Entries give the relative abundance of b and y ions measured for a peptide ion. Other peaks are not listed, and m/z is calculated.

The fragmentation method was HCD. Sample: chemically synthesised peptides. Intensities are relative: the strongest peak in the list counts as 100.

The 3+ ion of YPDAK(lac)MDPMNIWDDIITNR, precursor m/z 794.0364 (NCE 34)
175.119/46 [y1]
261.123/17 [b2]
376.150/16 [b3]
390.210/34 [y3]
503.294/39 [y4]
616.378/57 [y5]
647.304/13 [b5]
731.405/50 [y6]
778.344/27 [b6]
846.432/81 [y7]
893.371/84 [b7]
1032.511/100 [y8]
1145.595/13 [y9]
1235.507/28 [b10]
1259.638/15 [y10]

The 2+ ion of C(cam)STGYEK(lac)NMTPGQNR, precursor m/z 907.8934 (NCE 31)
175.119/12 [y1]
289.162/4 [y2]
406.139/4 [b4]
417.220/4 [y3]
474.242/5 [y4]
506.706/1 [b8^2]
571.295/100 [y5]
622.750/1 [b10^2]
623.796/1 [y10^2]
672.342/20 [y6]
733.838/1 [y12^2]
803.383/10 [y7]
917.426/23 [y8]
1117.542/12 [y9]
1246.584/13 [y10]
1409.648/4 [y11]
1466.669/9 [y12]
1567.717/4 [y13]
1654.749/2 [y14]

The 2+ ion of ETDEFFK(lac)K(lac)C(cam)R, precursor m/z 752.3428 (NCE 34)
175.119/100 [y1]
231.098/31 [b2]
346.124/48 [b3]
475.167/20 [b4]
622.235/8 [b5]
735.382/7 [y4]

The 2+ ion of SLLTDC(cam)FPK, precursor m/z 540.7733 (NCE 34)
147.113/28 [y1]
201.123/80 [b2]
244.166/71 [y2]
314.207/6 [b3]
391.234/17 [y3]
440.715/2 [y7^2]
551.265/35 [y4]
666.292/30 [y5]
767.339/100 [y6]
880.423/95 [y7]

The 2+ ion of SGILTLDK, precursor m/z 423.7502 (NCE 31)
145.061/20 [b2]
147.113/29 [y1]
258.145/30 [b3]
262.140/38 [y2]
351.723/3 [y6^2]
371.229/4 [b4]
375.224/29 [y3]
476.271/53 [y4]
585.361/1 [b6]
589.356/100 [y5]
702.440/18 [y6]
759.461/17 [y7]

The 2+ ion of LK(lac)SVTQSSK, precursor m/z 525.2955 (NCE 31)
147.113/6 [y1]
225.121/1 [y4^2]
234.145/6 [y2]
301.181/1 [b5^2]
314.207/26 [b2]
321.177/10 [y3]
325.179/2 [y6^2]
401.239/6 [b3]
449.235/5 [y4]
468.753/11 [y8^2]
500.308/1 [b4]
550.283/15 [y5]
601.356/1 [b5]
649.352/11 [y6]
729.414/1 [b6]
736.384/100 [y7]
816.446/1 [b7]
903.478/1 [b8]
936.500/17 [y8]

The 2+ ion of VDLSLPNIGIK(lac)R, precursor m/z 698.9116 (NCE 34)
175.119/26 [y1]
215.103/11 [b2]
328.187/5 [b3]
375.235/4 [y2]
415.219/8 [b4]
435.264/8 [y7^2]
528.303/2 [b5]
545.341/9 [y4]
658.425/3 [y5]
772.468/5 [y6]
852.483/3 [b8]
869.520/100 [y7]
982.604/7 [y8]
1069.636/17 [y9]
1182.720/4 [y10]
1297.747/2 [y11]

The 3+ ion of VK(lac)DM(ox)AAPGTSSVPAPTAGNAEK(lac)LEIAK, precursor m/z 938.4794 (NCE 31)
147.113/13 [y1]
208.113/1 [b3^2]
218.150/19 [y2]
300.192/8 [b2]
317.149/2 [b5^2]
331.234/10 [y3]
352.668/4 [b6^2]
401.194/2 [b7^2]
415.219/11 [b3]
429.705/8 [b8^2]
460.277/8 [y4]
480.229/13 [b9^2]
487.282/3 [y8^2]
544.303/1 [y9^2]
562.254/1 [b4]
573.361/10 [y5]
633.291/13 [b5]
665.321/1 [b13^2]
704.328/100 [b6]
707.383/66 [y13^2]
742.901/6 [y14^2]
773.477/11 [y6]
791.428/37 [y15^2]
799.890/2 [b16^2]
801.381/2 [b7]
840.962/1 [y16^2]
858.403/3 [b8]
902.519/10 [y7]
927.994/1 [y18^2]
959.450/7 [b9]
973.556/6 [y8]
1055.555/3 [y21^2]
1087.599/5 [y9]
1133.514/9 [b11]
1144.621/18 [y10]
1215.658/7 [y11]
1232.583/4 [b12]
1316.706/6 [y12]
1413.758/25 [y13]
1484.796/4 [y14]
1581.848/40 [y15]

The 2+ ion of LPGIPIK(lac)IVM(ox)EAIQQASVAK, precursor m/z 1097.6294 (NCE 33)
147.113/27 [y1]
211.144/37 [b2]
218.150/17 [y2]
268.166/100 [b3]
381.250/18 [b4]
475.287/12 [y5]
603.346/14 [y6]
731.405/15 [y7]
907.508/12 [y16^2]
915.526/15 [y9]
1290.672/22 [y12]
1603.872/17 [y14]
1814.009/14 [y16]

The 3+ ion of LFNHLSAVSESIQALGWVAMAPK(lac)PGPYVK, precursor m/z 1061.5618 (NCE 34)
147.113/15 [y1]
261.160/7 [b2]
479.274/10 [y8^2]
506.297/11 [y4]
580.313/16 [y10^2]
593.299/9 [b11^2]
625.346/9 [b5]
660.372/100 [y6]
712.378/27 [b6]
749.388/11 [b14^2]
882.483/25 [b8]
957.540/44 [y8]
1185.590/13 [b11]
1230.655/22 [y11]
1329.724/14 [y12]
1497.770/9 [b14]
1572.824/15 [y14]

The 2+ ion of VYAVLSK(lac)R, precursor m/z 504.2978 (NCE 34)
175.119/17 [y1]
263.139/42 [b2]
288.179/1 [y4^2]
334.176/23 [b3]
375.235/3 [y2]
417.242/1 [b7^2]
433.245/1 [b4]
462.267/21 [y3]
575.351/44 [y4]
674.420/37 [y5]
745.457/100 [y6]
908.520/17 [y7]

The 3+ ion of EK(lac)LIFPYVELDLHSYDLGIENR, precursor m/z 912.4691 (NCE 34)
175.119/47 [y1]
289.162/27 [y2]
330.166/100 [b2]
443.250/75 [b3]
556.334/8 [b4]
588.310/25 [y5]
701.394/68 [y6]
772.889/7 [y13^2]
816.421/11 [y7]
837.410/11 [y14^2]
886.944/16 [y15^2]
968.476/11 [y16^2]
979.484/23 [y8]
1017.002/65 [y17^2]
1018.007/13 [b16^2]
1066.516/91 [y9]
1090.537/37 [y18^2]
1203.575/94 [y10]
1316.659/52 [y11]
1431.686/55 [y12]
1544.770/40 [y13]
1673.813/31 [y14]
1772.881/12 [y15]

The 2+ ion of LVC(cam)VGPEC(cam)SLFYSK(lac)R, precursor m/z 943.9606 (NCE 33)
175.119/36 [y1]
213.160/36 [b2]
375.235/11 [y2]
462.267/35 [y3]
625.330/29 [y4]
708.335/16 [y11^2]
772.399/48 [y5]
885.483/24 [y6]
972.515/38 [y7]
1415.662/100 [y11]
1512.686/11 [b13]